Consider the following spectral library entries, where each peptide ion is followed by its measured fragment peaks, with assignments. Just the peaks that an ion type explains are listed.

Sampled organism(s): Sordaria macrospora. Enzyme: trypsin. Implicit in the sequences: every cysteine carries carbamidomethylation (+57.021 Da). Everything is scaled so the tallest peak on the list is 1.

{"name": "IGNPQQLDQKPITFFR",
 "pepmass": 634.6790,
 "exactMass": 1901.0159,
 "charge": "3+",
 "peak_mz": [143.12, 171.11, 172.07, 175.12, 183.15, 198.12, 211.14, 226.12, 244.09, 257.16, 285.15, 305.16, 322.19, 354.18, 357.18, 467.26, 469.25, 509.80, 518.80, 539.96, 570.30, 582.29, 621.30, 638.32, 683.38, 688.37, 696.88, 710.34, 751.91, 752.40, 760.91, 763.41, 780.44, 800.44, 800.93, 809.44, 886.46, 908.53, 1019.56, 1036.59, 1151.61, 1264.70, 1392.76, 1788.94],
 "height": [0.014, 0.093, 0.012, 0.048, 0.040, 0.011, 0.016, 0.141, 0.010, 0.013, 0.080, 0.012, 0.033, 0.115, 0.026, 0.045, 0.035, 0.016, 0.014, 0.029, 0.150, 0.104, 0.034, 0.018, 0.043, 0.011, 0.056, 0.031, 0.018, 0.063, 0.028, 0.034, 1.000, 0.011, 0.014, 0.341, 0.013, 0.077, 0.095, 0.153, 0.198, 0.164, 0.097, 0.130],
 "label": ["a2", "b2", "internal GN", "y1", "internal PI-CO", "internal PQ-CO", "internal PI", "internal PQ", "internal DQ", "a3", "b3", "y2-NH3", "y2", "internal PQQ", "internal QLD", "internal PQQL", "y3", "y8-H2O²⁺", "y8²⁺", "y13³⁺", "y4", "internal PQQLD", "b6-NH3", "b6", "y5", "y11-NH3²⁺", "y11²⁺", "internal PQQLDQ", "y12-H2O²⁺", "y12-NH3²⁺", "y12²⁺", "y6-NH3", "y6", "y13-H2O²⁺", "y13-NH3²⁺", "y13²⁺", "y15-NH3²⁺", "y7", "y8-NH3", "y8", "y9", "y10", "y11", "y15"]}
Posterior probability: 0.99

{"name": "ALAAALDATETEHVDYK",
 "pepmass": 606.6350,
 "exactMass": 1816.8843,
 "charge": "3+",
 "peak_mz": [129.10, 130.09, 136.08, 143.08, 147.11, 157.13, 185.13, 187.07, 214.12, 229.12, 256.17, 299.21, 300.15, 310.18, 327.20, 352.16, 371.19, 398.24, 425.20, 524.27, 561.26, 596.78, 654.29, 661.33, 710.83, 746.35, 790.38, 817.38, 891.42, 1002.44, 1020.46, 1103.50, 1121.51, 1192.54, 1289.54, 1307.58, 1420.63],
 "height": [0.095, 0.048, 0.040, 0.173, 0.106, 1.000, 0.722, 0.019, 0.284, 0.082, 0.292, 0.084, 0.121, 0.399, 0.111, 0.044, 0.046, 0.039, 0.117, 0.068, 0.019, 0.039, 0.082, 0.121, 0.041, 0.042, 0.051, 0.019, 0.216, 0.047, 0.156, 0.028, 0.292, 0.205, 0.041, 0.255, 0.052],
 "label": ["y1-H2O", "y1-NH3", "immonium Y", "internal AA", "y1", "a2", "b2", "internal DA", "internal AAA", "internal LD", "b3", "a4", "internal ALD", "y2", "b4", "internal HVD", "internal AALD", "b5", "y3", "y4", "y9²⁺", "y10²⁺", "y11²⁺", "y5", "y12²⁺", "y13²⁺", "y6", "y15²⁺", "y7", "y8-H2O", "y8", "y9-H2O", "y9", "y10", "y11-H2O", "y11", "y12"]}
Posterior probability: 0.99

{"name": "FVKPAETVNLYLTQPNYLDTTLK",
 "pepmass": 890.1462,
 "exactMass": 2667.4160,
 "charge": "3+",
 "peak_mz": [187.14, 212.10, 214.12, 215.14, 219.15, 228.13, 230.11, 247.14, 249.16, 277.16, 298.14, 315.16, 375.17, 391.20, 399.18, 426.23, 462.29, 577.32, 603.28, 672.37, 690.41, 773.41, 853.48, 872.48, 967.52, 986.53, 1046.53, 1064.56, 1099.61, 1174.59, 1175.59, 1192.61, 1262.67, 1276.66, 1293.66, 1389.72, 1406.75, 1569.80],
 "height": [0.014, 0.031, 0.013, 0.015, 0.033, 0.016, 0.029, 0.018, 0.023, 0.024, 0.023, 0.013, 0.023, 0.016, 0.013, 0.021, 0.057, 0.062, 0.039, 0.025, 0.048, 0.032, 0.093, 0.040, 0.031, 0.174, 0.035, 1.000, 0.194, 0.037, 0.122, 0.036, 0.079, 0.010, 0.192, 0.014, 0.073, 0.047],
 "label": ["internal LT-CO", "internal PN", "internal VN", "internal LT", "a2", "b4-NH3²⁺", "internal TQ", "b2", "internal LY-CO", "internal LY", "internal PAE", "internal TVN", "internal PNY", "internal NLY", "internal PAET", "internal KPAE", "y4", "y5", "internal PNYLD", "b6", "y6", "b7", "y7", "b8", "y8", "b9", "y9-H2O", "y9", "b10", "y10-H2O", "y10-NH3", "y10", "b11", "y11-NH3", "y11", "y12-NH3", "y12", "y13"]}
Posterior probability: 0.99

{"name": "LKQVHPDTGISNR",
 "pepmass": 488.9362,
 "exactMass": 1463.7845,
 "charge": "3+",
 "peak_mz": [110.07, 175.12, 242.19, 365.19, 376.19, 381.70, 430.21, 493.29, 546.30, 603.30, 606.37, 647.34, 676.35, 762.38, 859.43],
 "height": [0.751, 0.227, 0.110, 0.128, 0.208, 0.087, 0.133, 0.102, 0.127, 0.065, 0.126, 0.514, 0.091, 0.313, 1.000],
 "label": ["immonium H", "y1", "b2", "internal QVH", "y3", "y7²⁺", "y8²⁺", "internal KQVH", "y5", "y11-H2O²⁺", "b5", "y6", "y12²⁺", "y7", "y8"]}
Posterior probability: 0.99

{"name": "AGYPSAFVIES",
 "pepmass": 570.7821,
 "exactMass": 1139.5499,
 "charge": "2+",
 "peak_mz": [84.04, 86.10, 102.06, 106.05, 120.08, 136.08, 185.09, 185.16, 213.16, 215.14, 217.08, 235.09, 238.12, 243.13, 247.14, 256.13, 292.13, 318.18, 330.17, 348.18, 403.20, 476.22, 502.27, 529.23, 547.25, 615.35, 694.32, 765.39, 793.38],
 "height": [0.155, 0.996, 0.251, 0.434, 0.268, 1.000, 0.030, 0.042, 0.035, 0.157, 0.982, 0.118, 0.133, 0.258, 0.059, 0.131, 0.065, 0.037, 0.030, 0.037, 0.297, 0.041, 0.218, 0.037, 0.042, 0.152, 0.245, 0.067, 0.183],
 "label": ["immonium E-H2O", "immonium L/I", "immonium E", "y1", "immonium F", "immonium Y", "internal PS", "internal VI-CO", "internal VI", "internal IE-CO", "y2-H2O", "y2", "internal PSA-H2O", "internal IE", "internal FV", "internal PSA", "b3", "internal AFV", "y3-H2O", "y3", "internal PSAF", "b5", "internal PSAFV", "b6-H2O", "b6", "internal PSAFVI", "b7", "a8", "b8"]}
Posterior probability: 0.99

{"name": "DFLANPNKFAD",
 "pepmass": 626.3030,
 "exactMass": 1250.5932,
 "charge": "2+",
 "peak_mz": [88.04, 120.08, 134.04, 157.13, 185.13, 205.08, 212.10, 219.11, 233.16, 235.11, 261.16, 263.10, 299.17, 340.20, 376.19, 447.22, 454.24, 480.25, 487.27, 558.30, 594.29, 673.33, 674.31, 691.34, 805.37, 876.42, 900.44, 1047.51],
 "height": [0.035, 0.666, 0.171, 0.053, 0.089, 0.176, 0.180, 0.073, 0.101, 0.883, 0.089, 1.000, 0.079, 0.508, 0.418, 0.122, 0.094, 0.142, 0.227, 0.144, 0.045, 0.062, 0.038, 0.533, 0.147, 0.115, 0.045, 0.145],
 "label": ["a1", "immonium F", "y1", "internal LA-CO", "internal LA", "y2", "internal NP", "internal FA", "internal FL-CO", "a2", "internal FL", "b2", "internal LAN", "internal PNK", "b3", "b4", "internal NPNK", "y4", "internal PNKF", "internal PNKFA", "y5", "y6-H2O", "y6-NH3", "y6", "y7", "y8", "b8", "b9"]}
Posterior probability: 0.99